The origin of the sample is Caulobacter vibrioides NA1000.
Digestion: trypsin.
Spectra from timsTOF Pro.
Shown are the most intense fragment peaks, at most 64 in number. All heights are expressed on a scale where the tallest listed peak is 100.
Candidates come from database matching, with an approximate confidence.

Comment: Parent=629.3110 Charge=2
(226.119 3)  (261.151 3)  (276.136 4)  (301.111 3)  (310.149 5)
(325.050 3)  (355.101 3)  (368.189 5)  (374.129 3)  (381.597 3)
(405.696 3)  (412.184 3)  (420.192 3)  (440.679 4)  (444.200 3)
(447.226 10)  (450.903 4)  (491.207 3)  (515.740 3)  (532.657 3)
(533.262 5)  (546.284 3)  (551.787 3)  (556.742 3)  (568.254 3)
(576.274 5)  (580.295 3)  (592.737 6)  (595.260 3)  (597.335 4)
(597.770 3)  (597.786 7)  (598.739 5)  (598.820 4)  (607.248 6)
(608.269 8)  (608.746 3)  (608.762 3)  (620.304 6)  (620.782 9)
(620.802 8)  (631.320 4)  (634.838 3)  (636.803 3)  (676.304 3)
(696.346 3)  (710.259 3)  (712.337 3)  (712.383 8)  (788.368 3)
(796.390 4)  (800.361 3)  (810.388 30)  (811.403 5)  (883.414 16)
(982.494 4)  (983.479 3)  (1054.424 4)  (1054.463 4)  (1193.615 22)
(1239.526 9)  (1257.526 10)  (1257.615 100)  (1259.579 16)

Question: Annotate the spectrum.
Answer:
261.151: y2 +NK
447.226: y4 +GE
546.284: y5 +V
796.390: y7 +SY
883.414: y8 +S
982.494: y9 +V
276.136: b2 +KM[Oxidation]
712.337: b6
811.403: b7 +V
556.742: y10-17^2+
620.304: prec-18^2+
620.802: prec-17^2+
1257.615: prec

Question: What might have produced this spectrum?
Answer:
1) KM[Oxidation]VSSYVGENK (0.99)

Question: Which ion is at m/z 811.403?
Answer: That peak, m/z 811.403, is b7: the first 7 residues (KMVSSYV), charge 1+.